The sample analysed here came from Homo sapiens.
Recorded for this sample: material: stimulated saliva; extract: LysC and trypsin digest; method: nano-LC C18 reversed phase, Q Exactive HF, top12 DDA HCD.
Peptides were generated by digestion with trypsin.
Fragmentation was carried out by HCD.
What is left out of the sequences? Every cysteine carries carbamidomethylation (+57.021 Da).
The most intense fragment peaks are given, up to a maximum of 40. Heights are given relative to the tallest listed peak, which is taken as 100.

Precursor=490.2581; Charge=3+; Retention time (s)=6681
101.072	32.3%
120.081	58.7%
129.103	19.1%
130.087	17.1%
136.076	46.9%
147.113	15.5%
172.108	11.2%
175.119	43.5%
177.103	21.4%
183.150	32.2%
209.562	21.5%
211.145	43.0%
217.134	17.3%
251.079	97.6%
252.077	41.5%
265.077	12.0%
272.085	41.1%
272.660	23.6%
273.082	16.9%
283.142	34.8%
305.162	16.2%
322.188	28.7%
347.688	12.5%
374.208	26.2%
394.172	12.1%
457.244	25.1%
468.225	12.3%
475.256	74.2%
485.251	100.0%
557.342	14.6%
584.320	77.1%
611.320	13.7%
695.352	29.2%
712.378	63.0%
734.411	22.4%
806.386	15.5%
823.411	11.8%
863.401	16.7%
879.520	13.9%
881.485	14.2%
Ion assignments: 485.25 = y3 | 584.32 = y4 | 475.26 = b4 | 712.38 = y5 | 120.08 = imm(F) | 136.08 = imm(Y) | 175.12 = y1 | 211.15 = b2 | 283.14 = internal PGQ | 101.07 = imm(Q) | 183.15 = a2 | 695.35 = y5-17 | 322.19 = y2 | 374.21 = b3 | 457.24 = b4-18 | 305.16 = y2-17 | 611.32 = b6-18 | 468.23 = y3-17 | 823.41 = y6-17
Call: PLYTPGQQVYFR
Confidence in the match: 99%
Modifications: none
Formula: C70H101N17O18
Theoretical neutral mass: 1467.7510 Da
Precursor mass error: +1.0 ppm
Matched intensity: 62%
Bond coverage: 8 of 11
From protein: Alpha-2-macroglobulin-like protein 1 (A2ML1, A8K2U0)
Position in protein: 129-140
Species: Homo sapiens
Stretches of unproven order: P1-L2, P5-Q7